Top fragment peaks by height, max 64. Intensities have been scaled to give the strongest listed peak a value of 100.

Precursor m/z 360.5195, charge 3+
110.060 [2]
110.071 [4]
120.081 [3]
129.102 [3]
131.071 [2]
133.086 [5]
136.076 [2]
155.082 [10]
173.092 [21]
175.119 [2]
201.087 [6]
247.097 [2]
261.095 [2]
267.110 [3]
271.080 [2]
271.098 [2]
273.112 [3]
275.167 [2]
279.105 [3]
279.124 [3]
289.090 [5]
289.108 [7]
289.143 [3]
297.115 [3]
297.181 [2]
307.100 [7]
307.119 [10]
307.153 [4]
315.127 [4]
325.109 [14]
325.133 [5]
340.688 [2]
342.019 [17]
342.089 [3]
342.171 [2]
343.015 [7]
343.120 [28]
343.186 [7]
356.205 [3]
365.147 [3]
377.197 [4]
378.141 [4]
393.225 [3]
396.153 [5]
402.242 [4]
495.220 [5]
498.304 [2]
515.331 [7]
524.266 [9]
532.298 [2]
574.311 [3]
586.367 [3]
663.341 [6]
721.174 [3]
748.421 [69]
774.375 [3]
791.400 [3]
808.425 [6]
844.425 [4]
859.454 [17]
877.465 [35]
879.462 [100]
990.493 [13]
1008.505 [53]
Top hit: AEAQRFARM, very strong, 99%
Theoretical neutral mass: 1078.5342 Da | Matched intensity: 40% | Bonds covered: 6 of 8 | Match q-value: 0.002 | Protein: Probable ATP-dependent RNA helicase DDX47 (DDX47, Q9H0S4) | Position in protein: 404-412 | Measured neutral mass: 1078.537 Da | Residues whose order the peaks leave open: A7-M9
Identified fragments:
110.060 [2] ?
110.071 [4] ?
120.081 [3] immonium F
129.102 [3] ?
131.071 [2] ?
133.086 [5] ?
136.076 [2] ?
155.082 [10] ?
173.092 [21] a2
175.119 [2] ?
201.087 [6] b2
247.097 [2] ?
261.095 [2] ?
267.110 [3] ?
271.080 [2] ?
271.098 [2] ?
273.112 [3] ?
275.167 [2] ?
279.105 [3] ?
279.124 [3] ?
289.090 [5] ?
289.108 [7] ?
289.143 [3] ?
297.115 [3] ?
297.181 [2] ?
307.100 [7] ?
307.119 [10] ?
307.153 [4] ?
315.127 [4] ?
325.109 [14] ?
325.133 [5] ?
340.688 [2] y5^2+
342.019 [17] ?
342.089 [3] ?
342.171 [2] ?
343.015 [7] ?
343.120 [28] ?
343.186 [7] ?
356.205 [3] internal-AQR
365.147 [3] ?
377.197 [4] y3
378.141 [4] ?
393.225 [3] ?
396.153 [5] ?
402.242 [4] ?
495.220 [5] ?
498.304 [2] ?
515.331 [7] ?
524.266 [9] y4
532.298 [2] ?
574.311 [3] ?
586.367 [3] ?
663.341 [6] y5-NH3
721.174 [3] ?
748.421 [69] ?
774.375 [3] ?
791.400 [3] y6-NH3
808.425 [6] y6
844.425 [4] ?
859.454 [17] ?
877.465 [35] ?
879.462 [100] y7
990.493 [13] y8-H2O
1008.505 [53] y8

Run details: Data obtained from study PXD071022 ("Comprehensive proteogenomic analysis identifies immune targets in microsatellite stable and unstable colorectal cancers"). Sample species: Homo sapiens. Experimental condition: material: primary tumor tissue (large intestine); clinical group: mucinous adenocarcinoma; extract: HLA class I peptides (W6/32 immunoprecipitation). Digestion: none; peptides measured without protease treatment. The instrument used was Orbitrap Ascend.